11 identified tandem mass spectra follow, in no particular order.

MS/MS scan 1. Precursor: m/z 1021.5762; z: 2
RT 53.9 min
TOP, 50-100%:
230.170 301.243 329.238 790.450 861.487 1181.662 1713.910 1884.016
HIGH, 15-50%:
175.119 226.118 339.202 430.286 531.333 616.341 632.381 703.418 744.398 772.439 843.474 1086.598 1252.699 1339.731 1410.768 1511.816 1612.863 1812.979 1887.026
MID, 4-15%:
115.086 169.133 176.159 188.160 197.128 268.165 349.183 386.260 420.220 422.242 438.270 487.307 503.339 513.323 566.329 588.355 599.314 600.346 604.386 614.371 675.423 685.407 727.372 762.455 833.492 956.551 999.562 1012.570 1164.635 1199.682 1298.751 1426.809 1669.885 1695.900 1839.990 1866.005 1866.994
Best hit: [+229.1629]-VTTTASAPQLVQPVASSR (very high)
Protein match: Fondue, isoform B (fon, Q9VIX7) | Neutral mass: 2041.138 Da
Peak annotations:
169.133  int(PV-CO)
175.119  y1
197.128  int(PV)
226.118  int(PQ)
230.170  tag ion
268.165  int(PVA)
301.243  a1
329.238  b1
339.202  int(PQL)
349.183  y3
420.220  y4
430.286  b2
438.270  int(PQLV)
503.339  a3
513.323  b3-H2O
531.333  b3
566.329  int(PQLVQ)
599.314  y6-NH3
604.386  a4
614.371  b4-H2O
616.341  y6
632.381  b4
675.423  a5
685.407  b5-H2O
703.418  b5
727.372  y7-NH3
744.398  y7
762.455  a6
772.439  b6-H2O
790.450  b6
833.492  a7
843.474  y8
861.487  b7
956.551  y9
1012.570  precursor-H2O++
1086.598  b9
1164.635  y11-NH3
1181.662  y11
1199.682  b10
1252.699  y12
1298.751  b11
1339.731  y13
1410.768  y14
1426.809  b12
1511.816  y15
1612.863  y16
1695.900  y17-H2O
1713.910  y17

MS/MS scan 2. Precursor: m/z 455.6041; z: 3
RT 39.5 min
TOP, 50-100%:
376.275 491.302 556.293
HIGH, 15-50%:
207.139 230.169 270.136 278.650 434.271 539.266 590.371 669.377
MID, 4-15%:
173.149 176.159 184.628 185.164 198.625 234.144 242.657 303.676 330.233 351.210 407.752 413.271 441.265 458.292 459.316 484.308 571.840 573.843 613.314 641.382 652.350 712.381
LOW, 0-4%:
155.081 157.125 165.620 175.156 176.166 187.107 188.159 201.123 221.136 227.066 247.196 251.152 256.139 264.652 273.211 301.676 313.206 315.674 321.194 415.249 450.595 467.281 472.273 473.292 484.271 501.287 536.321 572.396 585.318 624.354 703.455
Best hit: [+229.1629]-DREVIM[+15.9949]K[+229.1629] (high)
Neutral mass: 1363.790 Da
Peak annotations:
230.169  tag ion
251.152  b2++
315.674  b3++
376.275  y1
434.271  precursor-CH4SO+++
459.316  y2-CH4SO
484.271  b2-NH3
572.396  y3-CH4SO
613.314  b3-NH3
712.381  b4-NH3

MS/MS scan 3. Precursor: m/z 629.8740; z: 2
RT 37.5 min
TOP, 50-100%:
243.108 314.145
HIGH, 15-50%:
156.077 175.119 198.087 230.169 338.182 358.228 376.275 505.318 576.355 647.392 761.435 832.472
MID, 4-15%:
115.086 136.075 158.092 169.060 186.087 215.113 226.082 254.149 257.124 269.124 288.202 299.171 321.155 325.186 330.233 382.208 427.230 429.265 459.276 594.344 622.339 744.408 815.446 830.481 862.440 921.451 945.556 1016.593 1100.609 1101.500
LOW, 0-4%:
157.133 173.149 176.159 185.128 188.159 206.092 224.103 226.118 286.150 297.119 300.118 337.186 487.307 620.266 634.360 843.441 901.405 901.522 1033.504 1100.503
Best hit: [+229.1629]-QAPVEEK[+229.1629] (high)
Protein match: RE68367p (TwdlG, Q9VMZ6) | Neutral mass: 1257.733 Da
Peak annotations:
230.169  tag ion
330.233  a1
358.228  b1
376.275  y1
429.265  b2
487.307  y2-H2O
505.318  y2
634.360  y3
830.481  y5
901.522  y6

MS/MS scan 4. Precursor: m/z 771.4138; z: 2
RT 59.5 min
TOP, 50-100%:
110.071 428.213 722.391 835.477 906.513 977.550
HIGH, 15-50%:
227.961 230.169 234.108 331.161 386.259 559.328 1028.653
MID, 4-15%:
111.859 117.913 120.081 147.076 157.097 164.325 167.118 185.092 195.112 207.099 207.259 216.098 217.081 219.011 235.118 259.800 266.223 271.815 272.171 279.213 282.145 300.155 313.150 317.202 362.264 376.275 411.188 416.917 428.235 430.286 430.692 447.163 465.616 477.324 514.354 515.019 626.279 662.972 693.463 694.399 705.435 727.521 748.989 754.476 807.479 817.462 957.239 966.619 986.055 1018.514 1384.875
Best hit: [+229.1629]-SLEYIAAHPPSQ (very high)
Protein match: Cuticular protein 47Eg (Cpr47Eg, Q7JZV0) | Neutral mass: 1540.813 Da
Peak annotations:
110.071  imm. H
147.076  y1
157.097  int(PS-CO)
167.118  int(PP-CO)
185.092  int(PS)
195.112  int(PP)
216.098  y2-H2O
217.081  y2-NH3
230.169  tag ion
234.108  y2
235.118  int(HP)
282.145  int(PPS)
313.150  y3-H2O
317.202  b1
331.161  y3
411.188  y4-NH3
428.213  y4
430.286  b2
559.328  b3
694.399  a4
722.391  b4
807.479  a5
817.462  b5-H2O
835.477  b5
906.513  b6
977.550  b7

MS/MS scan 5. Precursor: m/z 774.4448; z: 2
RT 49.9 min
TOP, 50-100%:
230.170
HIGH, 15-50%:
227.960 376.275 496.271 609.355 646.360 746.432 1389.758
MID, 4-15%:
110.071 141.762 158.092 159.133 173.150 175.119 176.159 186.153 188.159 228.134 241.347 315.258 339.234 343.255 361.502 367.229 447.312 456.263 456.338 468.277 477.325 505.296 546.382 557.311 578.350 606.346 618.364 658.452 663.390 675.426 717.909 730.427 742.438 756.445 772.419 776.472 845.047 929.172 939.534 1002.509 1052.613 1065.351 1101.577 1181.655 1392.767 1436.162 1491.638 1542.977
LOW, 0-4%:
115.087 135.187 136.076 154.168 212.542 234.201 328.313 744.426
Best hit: [+229.1629]-HELYTEVAK[+229.1629] (very high)
Protein match: Ankyrin 2, isoform U (Ank2, M9MRX4) | Neutral mass: 1546.875 Da
Peak annotations:
110.071  imm. H
136.076  imm. Y
230.170  tag ion
339.234  a1
367.229  b1
376.275  y1
447.312  y2
468.277  a2
496.271  b2
546.382  y3
609.355  b3
675.426  y4
744.426  a4
772.419  b4
776.472  y5
939.534  y6
1002.509  b6
1052.613  y7
1101.577  b7
1181.655  y8

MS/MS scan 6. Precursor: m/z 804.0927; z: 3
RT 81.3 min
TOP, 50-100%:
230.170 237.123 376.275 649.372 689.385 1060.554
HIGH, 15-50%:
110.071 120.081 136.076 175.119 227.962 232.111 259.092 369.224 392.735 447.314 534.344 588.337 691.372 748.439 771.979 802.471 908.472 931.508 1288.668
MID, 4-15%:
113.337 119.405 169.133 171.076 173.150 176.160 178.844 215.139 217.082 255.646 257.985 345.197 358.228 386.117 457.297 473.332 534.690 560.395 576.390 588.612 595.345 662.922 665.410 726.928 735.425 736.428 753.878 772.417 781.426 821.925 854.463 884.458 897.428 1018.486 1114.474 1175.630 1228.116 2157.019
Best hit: [+229.1629]-QVMTLEEIDTLC[+57.0215]VDSAK[+229.1629] (very high)
Neutral mass: 2409.256 Da
Peak annotations:
230.170  tag ion
358.228  b1
376.275  y1
447.314  y2
457.297  b2
534.344  y3
588.337  b3
649.372  y4
689.385  b4
748.439  y5
802.471  b5
908.472  y6
931.508  b6
1060.554  b7
1288.668  b9

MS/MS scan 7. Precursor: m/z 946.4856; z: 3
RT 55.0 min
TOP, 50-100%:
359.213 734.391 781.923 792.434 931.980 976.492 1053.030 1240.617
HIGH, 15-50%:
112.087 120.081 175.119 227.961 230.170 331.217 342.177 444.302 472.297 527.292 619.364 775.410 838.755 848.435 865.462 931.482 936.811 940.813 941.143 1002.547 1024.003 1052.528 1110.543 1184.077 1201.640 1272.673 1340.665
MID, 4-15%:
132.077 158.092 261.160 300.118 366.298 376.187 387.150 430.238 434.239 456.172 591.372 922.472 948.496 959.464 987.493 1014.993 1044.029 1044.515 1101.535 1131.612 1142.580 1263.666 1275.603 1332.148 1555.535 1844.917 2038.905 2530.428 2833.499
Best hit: [+229.1629]-ELFDNQPSDSSVAAQARPPAPAPSR (high)
Protein match: Anillin (scra, Q9V4P1) | Neutral mass: 2836.435 Da
Peak annotations:
112.087  imm. R-NH3
120.081  imm. F
158.092  y1-NH3
175.119  y1
230.170  tag ion
261.160  int(LF)
300.118  int(PSD)
331.217  a1
342.177  y3-NH3
359.213  b1
376.187  int(LFD)
387.150  int(PSDS)
430.238  y4
434.239  int(PPAPA)
444.302  a2
472.297  b2
527.292  y5
591.372  a3
619.364  b3
734.391  b4
775.410  y8-NH3
781.923  y16++
792.434  y8
848.435  b5
922.472  y19-H2O++
931.482  y19++
940.813  precursor-NH3+++
941.143  precursor-NH3+++ isotope
948.496  a6
959.464  b6-NH3
976.492  b6
1002.547  y10-NH3
1014.993  b17-NH3++
1052.528  y21++
1101.535  y22-NH3++
1201.640  y12-NH3
1272.673  y13-NH3
1275.603  b9
1844.917  y19-NH3

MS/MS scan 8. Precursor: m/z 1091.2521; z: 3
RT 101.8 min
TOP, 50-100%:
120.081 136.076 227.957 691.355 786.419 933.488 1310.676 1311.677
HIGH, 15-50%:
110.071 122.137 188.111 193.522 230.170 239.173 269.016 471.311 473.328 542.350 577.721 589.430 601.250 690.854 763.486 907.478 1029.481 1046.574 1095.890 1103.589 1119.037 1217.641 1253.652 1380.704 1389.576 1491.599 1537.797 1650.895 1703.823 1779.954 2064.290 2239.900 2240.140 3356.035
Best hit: [+229.1629]-QLAEDFLGNYIQINIGSLELSANHNIR (high)
Neutral mass: 3270.734 Da
Peak annotations:
110.071  imm. H
120.081  imm. F
136.076  imm. Y
230.170  tag ion
471.311  b2
542.350  b3
786.419  b5
907.478  y8-NH3
933.488  b6
1046.574  b7
1103.589  b8
1217.641  b9
1253.652  y11
1310.676  y12
1311.677  y12 isotope
1380.704  b10
1537.797  y14
1650.895  y15

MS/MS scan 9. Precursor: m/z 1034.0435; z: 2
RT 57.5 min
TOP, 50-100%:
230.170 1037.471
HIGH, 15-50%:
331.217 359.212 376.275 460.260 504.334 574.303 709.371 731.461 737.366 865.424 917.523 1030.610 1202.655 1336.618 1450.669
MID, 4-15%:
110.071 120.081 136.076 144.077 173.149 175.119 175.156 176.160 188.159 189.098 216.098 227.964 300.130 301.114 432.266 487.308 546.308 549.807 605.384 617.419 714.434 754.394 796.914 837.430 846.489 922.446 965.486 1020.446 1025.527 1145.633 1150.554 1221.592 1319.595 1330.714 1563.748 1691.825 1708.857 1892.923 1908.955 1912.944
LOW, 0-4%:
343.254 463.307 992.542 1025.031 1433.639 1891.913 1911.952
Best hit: [+229.1629]-ETNYQGDIADNLQK[+229.1629] (very high)
Protein match: Importin-9 (Ipo9, Q9VGP4) | Neutral mass: 2066.072 Da
Peak annotations:
136.076  imm. Y
216.098  int(TN)
230.170  tag ion
301.114  int(QGD)
331.217  a1
359.212  b1
376.275  y1
432.266  a2
460.260  b2
487.308  y2-NH3
504.334  y2
546.308  a3
574.303  b3
617.419  y3
709.371  a4
714.434  y4-NH3
731.461  y4
737.366  b4
837.430  a5
846.489  y5
865.424  b5
917.523  y6
922.446  b6
1020.446  b7-NH3
1025.031  precursor-H2O++
1025.527  precursor-NH3++
1030.610  y7
1037.471  b7
1145.633  y8
1150.554  b8
1202.655  y9
1221.592  b9
1319.595  b10-NH3
1330.714  y10
1336.618  b10
1433.639  b11-NH3
1450.669  b11
1563.748  b12
1708.857  y13

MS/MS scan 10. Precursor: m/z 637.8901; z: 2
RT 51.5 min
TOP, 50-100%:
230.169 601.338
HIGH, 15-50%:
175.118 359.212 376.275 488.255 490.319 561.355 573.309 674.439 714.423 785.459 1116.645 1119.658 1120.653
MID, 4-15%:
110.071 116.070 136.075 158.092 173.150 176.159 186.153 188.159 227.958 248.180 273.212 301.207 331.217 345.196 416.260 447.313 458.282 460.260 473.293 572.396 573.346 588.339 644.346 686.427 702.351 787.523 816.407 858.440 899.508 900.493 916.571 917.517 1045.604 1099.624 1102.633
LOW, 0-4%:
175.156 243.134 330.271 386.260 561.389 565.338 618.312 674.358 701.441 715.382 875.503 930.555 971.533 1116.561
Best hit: [+229.1629]-EELIANK[+229.1629] (very high)
Neutral mass: 1273.766 Da
Peak annotations:
230.169  tag ion
243.134  int(EL)
331.217  a1
359.212  b1
376.275  y1
460.260  a2
473.293  y2-NH3
488.255  b2
490.319  y2
561.355  y3
573.346  a3
601.338  b3
674.439  y4
686.427  a4
714.423  b4
785.459  b5
787.523  y5
899.508  b6
916.571  y6

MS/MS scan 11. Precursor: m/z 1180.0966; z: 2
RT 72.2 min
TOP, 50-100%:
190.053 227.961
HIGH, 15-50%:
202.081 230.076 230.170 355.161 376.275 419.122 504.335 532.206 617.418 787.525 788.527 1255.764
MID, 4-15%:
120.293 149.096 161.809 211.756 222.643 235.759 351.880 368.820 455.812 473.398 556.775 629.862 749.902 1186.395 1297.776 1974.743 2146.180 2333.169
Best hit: [+42.0106]-M[+15.9949]DNIDEDLTPEQIAVLQK[+229.1629] (high)
Protein match: Troponin C, isoform 2 (TpnC47D, P47948) | Neutral mass: 2358.179 Da
Peak annotations:
190.053  b1
230.170  tag ion
355.161  int(PEQ)
376.275  y1
419.122  b3
504.335  y2
532.206  b4
617.418  y3
787.525  y5

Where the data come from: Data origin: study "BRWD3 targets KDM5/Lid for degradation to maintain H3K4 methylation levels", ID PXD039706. Source species: Drosophila melanogaster. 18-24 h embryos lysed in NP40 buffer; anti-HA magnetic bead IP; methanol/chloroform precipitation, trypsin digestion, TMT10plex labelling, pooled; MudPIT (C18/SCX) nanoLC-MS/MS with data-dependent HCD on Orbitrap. Experimental condition: material: embryos; time: 18-24 h after egg laying; extract: anti-HA immunoprecipitation; mixed conditions: BRWD3-HA IP and Oregon-R control IP, 3 replicates each. Cleavage enzyme: trypsin. Measured on Orbitrap Fusion (HCD).